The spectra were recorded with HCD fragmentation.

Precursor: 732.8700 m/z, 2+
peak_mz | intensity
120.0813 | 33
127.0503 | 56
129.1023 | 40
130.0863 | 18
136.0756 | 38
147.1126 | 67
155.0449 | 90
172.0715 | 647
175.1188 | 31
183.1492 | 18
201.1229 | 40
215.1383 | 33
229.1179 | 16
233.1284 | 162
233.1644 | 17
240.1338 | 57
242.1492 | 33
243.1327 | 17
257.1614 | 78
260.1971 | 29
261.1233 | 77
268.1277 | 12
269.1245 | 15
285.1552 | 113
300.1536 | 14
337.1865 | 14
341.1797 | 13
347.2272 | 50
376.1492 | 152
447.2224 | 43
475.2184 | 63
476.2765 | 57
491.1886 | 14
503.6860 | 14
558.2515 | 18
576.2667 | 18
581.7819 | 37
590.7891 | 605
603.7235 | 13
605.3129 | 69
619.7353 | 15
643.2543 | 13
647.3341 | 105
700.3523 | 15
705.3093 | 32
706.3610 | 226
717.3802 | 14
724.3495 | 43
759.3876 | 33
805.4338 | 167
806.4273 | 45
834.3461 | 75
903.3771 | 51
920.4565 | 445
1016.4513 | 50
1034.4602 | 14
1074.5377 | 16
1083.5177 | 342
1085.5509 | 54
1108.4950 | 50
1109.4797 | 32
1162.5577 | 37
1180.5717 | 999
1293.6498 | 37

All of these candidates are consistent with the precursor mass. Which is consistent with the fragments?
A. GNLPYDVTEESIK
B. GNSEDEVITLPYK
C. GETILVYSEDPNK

(A)

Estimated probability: 0.90
Fragment annotation: y10 = 1180.5717, b2 = 172.0715, y10++ = 590.7891, y8 = 920.4565, y9 = 1083.5177, y6 = 706.3610, y7 = 805.4338, internal PY-CO = 233.1284, internal PYD = 376.1492, b3 = 285.1552, y11++ = 647.3341, b2-NH3 = 155.0449, a3 = 257.1614, internal PY = 261.1233, y5 = 605.3129, y1 = 147.1126, internal PYDV = 475.2184, y3 = 347.2272, prec-NH3++ = 724.3495, y1-H2O = 129.1023, internal VT = 201.1229, immonium Y = 136.0756, y10-H2O++ = 581.7819, y11 = 1293.6498, y10-H2O = 1162.5577, internal PYDVTE = 705.3093, y2 = 260.1971, y1-NH3 = 130.0863, internal PYDVT = 576.2667, b3-NH3 = 268.1277